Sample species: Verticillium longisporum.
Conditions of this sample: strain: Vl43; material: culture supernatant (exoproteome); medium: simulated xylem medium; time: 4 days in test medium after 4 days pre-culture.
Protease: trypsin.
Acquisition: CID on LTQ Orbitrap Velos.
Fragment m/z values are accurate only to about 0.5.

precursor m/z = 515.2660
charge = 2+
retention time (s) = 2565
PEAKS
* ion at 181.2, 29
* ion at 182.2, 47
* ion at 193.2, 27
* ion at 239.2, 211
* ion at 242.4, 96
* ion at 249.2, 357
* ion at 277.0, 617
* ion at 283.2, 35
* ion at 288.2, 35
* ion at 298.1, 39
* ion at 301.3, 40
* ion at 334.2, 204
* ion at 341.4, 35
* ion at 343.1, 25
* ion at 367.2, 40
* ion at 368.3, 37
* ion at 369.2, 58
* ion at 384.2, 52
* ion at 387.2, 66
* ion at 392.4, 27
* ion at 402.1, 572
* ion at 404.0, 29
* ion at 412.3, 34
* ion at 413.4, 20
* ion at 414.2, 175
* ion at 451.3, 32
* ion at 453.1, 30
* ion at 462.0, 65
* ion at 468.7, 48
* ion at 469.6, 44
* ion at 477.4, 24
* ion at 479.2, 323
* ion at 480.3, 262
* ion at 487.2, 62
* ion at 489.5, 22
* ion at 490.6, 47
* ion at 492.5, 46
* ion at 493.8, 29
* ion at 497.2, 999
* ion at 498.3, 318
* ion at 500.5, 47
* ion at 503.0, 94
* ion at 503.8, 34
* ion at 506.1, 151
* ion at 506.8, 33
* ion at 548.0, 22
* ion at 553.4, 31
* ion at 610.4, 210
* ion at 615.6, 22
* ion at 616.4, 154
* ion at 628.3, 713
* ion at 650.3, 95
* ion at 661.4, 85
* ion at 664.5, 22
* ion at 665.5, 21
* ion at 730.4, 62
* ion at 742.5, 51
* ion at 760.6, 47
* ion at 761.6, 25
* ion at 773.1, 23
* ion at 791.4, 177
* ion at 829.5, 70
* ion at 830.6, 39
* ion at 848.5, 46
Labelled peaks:
239.2  y2
402.1  y3
616.4  y5
414.2  b4
628.3  b6
791.4  b7
848.5  b8
384.2  y3-H2O
283.2  b3-H2O
497.2  b5-H2O
610.4  b6-H2O
506.1  parent-H2O++
498.3  b5-H2O isotope
Shortlist:
- TAQLTIYGY: 98%
PTMs: none
Calculated mass: 1028.5179 Da
Precursor error: -0.4 ppm
Matched intensity: 51%
Bonds covered: 4 of 8
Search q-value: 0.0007
Precursor neutral mass: 1028.517 Da
Peptide ends: one end was not made by the enzyme
Order not shown by the fragments: T1-L4, T5-I6